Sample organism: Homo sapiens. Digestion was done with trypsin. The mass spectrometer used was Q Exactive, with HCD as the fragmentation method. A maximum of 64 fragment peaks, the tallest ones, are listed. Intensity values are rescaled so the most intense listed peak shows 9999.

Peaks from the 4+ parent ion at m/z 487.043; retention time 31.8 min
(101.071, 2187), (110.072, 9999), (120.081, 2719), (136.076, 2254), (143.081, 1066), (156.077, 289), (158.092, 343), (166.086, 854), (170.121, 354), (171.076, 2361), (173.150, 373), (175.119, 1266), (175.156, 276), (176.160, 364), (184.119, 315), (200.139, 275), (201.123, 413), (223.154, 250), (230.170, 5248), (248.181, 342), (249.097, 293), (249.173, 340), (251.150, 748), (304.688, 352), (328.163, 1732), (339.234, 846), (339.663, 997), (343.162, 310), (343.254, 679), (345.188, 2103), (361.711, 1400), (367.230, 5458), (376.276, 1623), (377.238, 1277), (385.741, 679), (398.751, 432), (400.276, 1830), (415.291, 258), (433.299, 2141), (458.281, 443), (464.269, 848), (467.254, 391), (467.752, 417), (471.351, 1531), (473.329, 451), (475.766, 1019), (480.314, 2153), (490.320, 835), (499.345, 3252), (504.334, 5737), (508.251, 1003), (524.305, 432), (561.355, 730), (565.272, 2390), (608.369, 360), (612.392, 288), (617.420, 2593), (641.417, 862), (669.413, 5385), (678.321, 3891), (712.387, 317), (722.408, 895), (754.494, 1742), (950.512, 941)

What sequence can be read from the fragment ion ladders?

Converting the precursor at m/z 487.043 (4+) to neutral mass gives 1944.143 Da.

y ladder, starting at 19.018 for water plus a proton, read from the C-terminus:
y1 376.276: +357.258 = K(+229.16)
y2 433.299: +57.023 = G
y3 504.334: +71.035 = A
y4 617.420: +113.086 = L/I
Step from the final y ion to the whole peptide (MH+): 1327.73 = a gap of unknown composition

With a proton (1.007) as the starting point, the b ladder from the N-terminus reads:
b1 367.230: +366.223 = H with the terminal +229.16
b2 480.314: +113.084 = L/I
b3 608.369: +128.055 = Q
b4 722.408: +114.039 = N
b6 950.512: +228.104 = perhaps D + L/I, or E + V, or M + P, or N + N (order unknown)

From b 950.512, y 617.420 and the neutral mass: 378.23 = a gap of unknown composition

Putting the steps together: [TMT6plex]-HLQN(228.104 Da)(378.23 Da)LAGK[TMT6plex]. This is not a full sequence. L = Leu or Ile.

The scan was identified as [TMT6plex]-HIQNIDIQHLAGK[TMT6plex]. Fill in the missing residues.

ID weighs 228.111, for the gap of 228.104.
IQH weighs 378.202, for the gap of 378.23.
The whole peptide comes to 1944.131 Da, against 1944.143 measured.

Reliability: 99%
Ion assignments:
y1 376.276
y2 433.299
y3 504.334
y4 617.420
b1 367.230
b1(2+) 184.119
b2 480.314
b3 608.369
b3(2+) 304.688
b4 722.408
b4(2+) 361.711
b6 950.512
b6(2+) 475.766
b6-NH3(2+) 467.254
a1 339.234
internal NID 343.162
imm(Q) 101.071
imm(H) 110.072
cleaved tag 230.170
b6-NH3(2+) 13C 467.752